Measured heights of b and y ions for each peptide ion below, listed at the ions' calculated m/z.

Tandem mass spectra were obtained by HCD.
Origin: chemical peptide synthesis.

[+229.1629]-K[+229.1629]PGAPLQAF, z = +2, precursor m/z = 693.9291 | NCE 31
166.086 5 y(1)
237.123 2 y(2)
365.182 2 y(3)
406.773 17 b(4)++
455.300 6 b(5)++
511.842 31 b(6)++
575.319 4 y(5)
575.871 100 b(7)++
587.428 33 b(1)
611.390 47 b(8)++
646.356 1 y(6)
741.502 3 b(3)
800.430 16 y(8)
812.539 21 b(4)
1022.676 12 b(6)
1150.735 3 b(7)

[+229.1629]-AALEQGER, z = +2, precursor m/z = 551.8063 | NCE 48
175.119 100 y(1)
301.207 48 b(1)
361.183 13 y(3)
372.244 79 b(2)
485.328 69 b(3)
489.242 27 y(4)
614.371 51 b(4)
618.284 10 y(5)
731.368 4 y(6)
742.430 12 b(5)
802.405 13 y(7)

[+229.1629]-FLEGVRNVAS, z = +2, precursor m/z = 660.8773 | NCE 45
106.050 5 y(1)
177.087 8 y(2)
377.239 90 b(1)
390.198 2 y(4)
466.282 33 b(6)++
490.323 52 b(2)
523.303 15 b(7)++
546.299 10 y(5)
572.837 3 b(8)++
608.356 2 b(9)++
619.365 54 b(3)
645.368 2 y(6)
676.387 100 b(4)
702.389 36 y(7)
775.455 30 b(5)
831.432 10 y(8)
944.516 11 y(9)

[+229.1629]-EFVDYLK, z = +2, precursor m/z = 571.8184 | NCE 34
147.113 28 y(1)
260.197 14 y(2)
359.213 8 b(1)
423.260 9 y(3)
506.281 10 b(2)
605.350 9 b(3)
720.377 100 b(4)
883.440 58 b(5)
996.524 13 b(6)

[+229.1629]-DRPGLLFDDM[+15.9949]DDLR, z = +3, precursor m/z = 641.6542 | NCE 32
175.119 8 y(1)
251.153 3 b(2)++
288.203 100 y(2)
345.197 3 b(1)
384.732 2 b(5)++
403.230 9 y(3)
441.274 3 b(6)++
501.298 3 b(2)
514.808 3 b(7)++
518.257 1 y(4)
572.322 25 b(8)++
629.835 30 b(9)++
665.292 3 y(5)
703.353 1 b(10)++
760.866 5 b(11)++
780.319 3 y(6)
818.380 33 b(12)++
874.922 1 b(13)++
895.346 2 y(7)
1042.415 1 y(8)

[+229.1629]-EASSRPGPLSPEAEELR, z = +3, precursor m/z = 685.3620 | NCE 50
175.119 100 y(1)
288.203 71 y(2)
359.213 50 b(1)
380.711 4 b(5)++
417.246 16 y(3)
430.250 34 b(2)
457.748 11 b(7)++
506.275 3 b(8)++
517.282 35 b(3)
546.288 4 y(4)
562.817 7 b(9)++
599.309 1 y(11)++
604.314 16 b(4)
606.333 14 b(10)++
617.325 26 y(5)
654.859 2 b(11)++
719.380 22 b(12)++
746.368 7 y(6)
754.899 3 b(13)++
760.415 3 b(5)
819.420 2 b(14)++
843.421 25 y(7)
914.489 1 b(7)
930.453 14 y(8)
1011.542 2 b(8)
1043.537 6 y(9)
1140.589 6 y(10)
1197.611 6 y(11)
1294.664 11 y(12)

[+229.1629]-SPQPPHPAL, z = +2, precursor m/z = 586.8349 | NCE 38
203.139 6 y(2)
300.192 37 y(3)
317.202 13 b(1)
437.251 32 y(4)
485.769 5 b(7)++
521.288 7 b(8)++
534.303 1 y(5)
542.314 100 b(3)
631.356 10 y(6)
639.366 6 b(4)
736.419 1 b(5)
856.468 2 y(8)
873.478 16 b(6)

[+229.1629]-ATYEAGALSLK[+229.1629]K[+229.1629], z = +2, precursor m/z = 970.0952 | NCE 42
301.207 100 b(1)
376.276 94 y(1)
402.255 79 b(2)
565.318 37 b(3)
694.361 68 b(4)
733.534 39 y(2)
765.398 21 b(5)
822.419 41 b(6)
846.618 13 y(3)
893.457 42 b(7)
933.650 30 y(4)
1006.541 19 b(8)
1046.734 9 y(5)
1093.573 19 b(9)
1174.792 14 y(7)
1245.829 11 y(8)

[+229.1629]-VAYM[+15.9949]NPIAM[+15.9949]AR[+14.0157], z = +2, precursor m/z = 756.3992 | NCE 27
260.172 7 y(2)
329.239 100 b(1)
400.276 53 b(2)
478.244 5 y(4)
563.339 27 b(3)
688.381 30 y(6)
710.374 21 b(4)
802.424 15 y(7)
824.417 25 b(5)
949.459 8 y(8)
1034.554 9 b(7)
1105.591 11 b(8)
1112.523 13 y(9)
1183.560 30 y(10)
1323.664 11 b(10)

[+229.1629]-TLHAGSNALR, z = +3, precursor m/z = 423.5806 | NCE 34
175.119 16 y(1)
288.203 3 y(2)
291.184 46 b(3)++
326.703 6 b(4)++
331.218 23 b(1)
355.213 6 b(5)++
359.240 6 y(3)
398.729 1 b(6)++
413.220 4 y(8)++
444.302 100 b(2)
455.751 7 b(7)++
473.283 6 y(4)
491.269 5 b(8)++
560.315 10 y(5)
581.361 9 b(3)
617.337 42 y(6)
688.374 40 y(7)
825.433 1 y(8)

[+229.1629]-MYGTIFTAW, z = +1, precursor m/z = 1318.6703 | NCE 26
361.211 14 b(1)
524.274 19 b(2)
581.295 9 b(3)
682.343 45 b(4)
795.427 96 b(5)
942.496 86 b(6)
958.467 6 y(8)
1043.543 100 b(7)
1114.580 100 b(8)